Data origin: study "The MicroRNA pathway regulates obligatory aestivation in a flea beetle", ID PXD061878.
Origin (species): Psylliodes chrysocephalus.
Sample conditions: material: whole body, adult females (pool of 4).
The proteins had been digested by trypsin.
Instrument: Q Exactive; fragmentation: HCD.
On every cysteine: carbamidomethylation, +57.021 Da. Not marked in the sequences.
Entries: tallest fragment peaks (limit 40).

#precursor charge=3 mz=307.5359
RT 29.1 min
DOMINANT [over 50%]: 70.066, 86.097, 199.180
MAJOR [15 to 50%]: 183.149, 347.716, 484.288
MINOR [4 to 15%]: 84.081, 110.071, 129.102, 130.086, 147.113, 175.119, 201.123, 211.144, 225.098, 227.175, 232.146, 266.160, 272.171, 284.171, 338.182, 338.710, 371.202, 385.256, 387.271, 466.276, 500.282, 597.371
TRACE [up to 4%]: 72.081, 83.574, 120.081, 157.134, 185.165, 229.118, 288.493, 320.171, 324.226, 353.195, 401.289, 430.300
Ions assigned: 70.066 is imm P, 84.081 is imm K-NH3, 86.097 is imm L/I, 110.071 is imm H, 129.102 is y_1-H2O, 130.086 is y_1-NH3, 147.113 is y_1, 183.149 is int. IP-CO, 199.180 is a_2, 201.123 is int. LS, 211.144 is int. IP, 225.098 is int. SH, 227.175 is b_2, 232.146 is y_6+++, 266.160 is y_2-H2O, 284.171 is y_2, 320.171 is int. LSH-H2O, 324.226 is b_3, 338.182 is int. LSH, 338.710 is y_6-H2O++, 347.716 is y_6++, 353.195 is y_3-H2O, 371.202 is y_3, 466.276 is y_4-H2O, 484.288 is y_4, 597.371 is y_5
Call: LIPLLSHK (99%)
Calculated mass: 919.5855 Da | Precursor mass error: +0.4 ppm | Explained intensity: 87% | Protein match: Importin subunit alpha (PSYICH_LOCUS13684, A0A9P0GFE4) | Residues: 286-293 | Species: Psylliodes chrysocephalus